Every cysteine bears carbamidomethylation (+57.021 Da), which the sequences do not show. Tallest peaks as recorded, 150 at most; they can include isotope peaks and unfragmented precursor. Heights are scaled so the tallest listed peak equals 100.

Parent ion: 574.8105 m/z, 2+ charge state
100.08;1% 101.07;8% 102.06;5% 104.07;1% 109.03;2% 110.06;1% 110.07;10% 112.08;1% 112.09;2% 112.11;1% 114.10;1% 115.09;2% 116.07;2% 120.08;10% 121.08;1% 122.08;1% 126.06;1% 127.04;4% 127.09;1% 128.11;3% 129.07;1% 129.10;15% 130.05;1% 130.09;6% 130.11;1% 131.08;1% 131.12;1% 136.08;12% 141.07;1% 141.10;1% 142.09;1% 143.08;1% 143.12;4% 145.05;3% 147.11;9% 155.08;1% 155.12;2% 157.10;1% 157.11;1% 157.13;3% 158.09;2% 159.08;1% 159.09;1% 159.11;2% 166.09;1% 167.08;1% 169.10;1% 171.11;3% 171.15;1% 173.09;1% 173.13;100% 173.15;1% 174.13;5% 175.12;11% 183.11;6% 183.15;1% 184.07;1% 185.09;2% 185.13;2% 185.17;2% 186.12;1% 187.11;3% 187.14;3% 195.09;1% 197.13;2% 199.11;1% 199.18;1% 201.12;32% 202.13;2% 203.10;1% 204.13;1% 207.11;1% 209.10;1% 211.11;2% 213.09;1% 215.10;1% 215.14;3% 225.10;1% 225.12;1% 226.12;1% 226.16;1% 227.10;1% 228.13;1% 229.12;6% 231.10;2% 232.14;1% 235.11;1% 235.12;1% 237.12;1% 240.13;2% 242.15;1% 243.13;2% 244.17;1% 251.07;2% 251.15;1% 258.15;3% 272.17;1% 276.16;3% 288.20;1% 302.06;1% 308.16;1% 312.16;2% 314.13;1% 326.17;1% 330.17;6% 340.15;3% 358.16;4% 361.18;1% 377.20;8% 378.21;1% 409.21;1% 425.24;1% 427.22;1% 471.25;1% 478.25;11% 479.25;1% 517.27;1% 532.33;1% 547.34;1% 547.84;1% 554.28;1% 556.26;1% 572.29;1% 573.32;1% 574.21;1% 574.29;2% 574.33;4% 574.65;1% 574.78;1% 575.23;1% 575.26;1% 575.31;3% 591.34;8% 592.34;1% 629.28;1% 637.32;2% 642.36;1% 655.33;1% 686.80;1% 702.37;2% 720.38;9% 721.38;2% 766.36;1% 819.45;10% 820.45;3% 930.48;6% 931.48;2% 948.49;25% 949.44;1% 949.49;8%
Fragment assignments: 147.11 (y1 +K), 276.16 (y2 +E), 377.20 (y3 +T), 478.25 (y4 +T), 591.34 (y5 +L), 720.38 (y6 +E), 819.45 (y7 +V), 948.49 (y8 +E), 201.12 (b2 +TV), 330.17 (b3 +E), 129.10 (y1-H2O), 130.09 (y1-NH3), 258.15 (y2-H2O), 702.37 (y6-H2O), 930.48 (y8-H2O), 183.11 (b2-H2O), 312.16 (b3-H2O), 173.13 (a2), 185.09 (internal TT-H2O), 187.14 (internal LT-CO), 197.13 (internal LT-H2O), 203.10 (internal TT), 211.11 (internal VE-H2O), 213.09 (internal TE-H2O), 215.14 (internal LT), 225.12 (internal EL-H2O), 229.12 (internal VE), 231.10 (internal TE), 243.13 (internal EL), 340.15 (internal EVE-H2O), 358.16 (internal EVE), 471.25 (internal EVEL), 102.06 (immonium E), 130.11 (y1-H2O iso1), 174.13 (a2 iso1), 202.13 (b2 iso1), 378.21 (y3 iso1), 479.25 (y4 iso1), 592.34 (y5 iso1), 721.38 (y6 iso1), 820.45 (y7 iso1), 931.48 (y8-H2O iso1), 949.49 (y8 iso1)
Proposed peptide: TVEVELTTEK
Assignment confidence: 99%
Calculated monoisotopic mass: 1147.5972 Da | Mass error: +8.0 ppm | Neutral mass: 1147.606 Da | Stretches of unproven order: T1-V2

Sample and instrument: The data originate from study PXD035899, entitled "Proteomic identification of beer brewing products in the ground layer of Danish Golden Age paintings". Recorded for this sample: material: painting ground layer (canvas). The protease here was trypsin. The peptide ions were fragmented by HCD; the mass spectrometer was Q Exactive HF.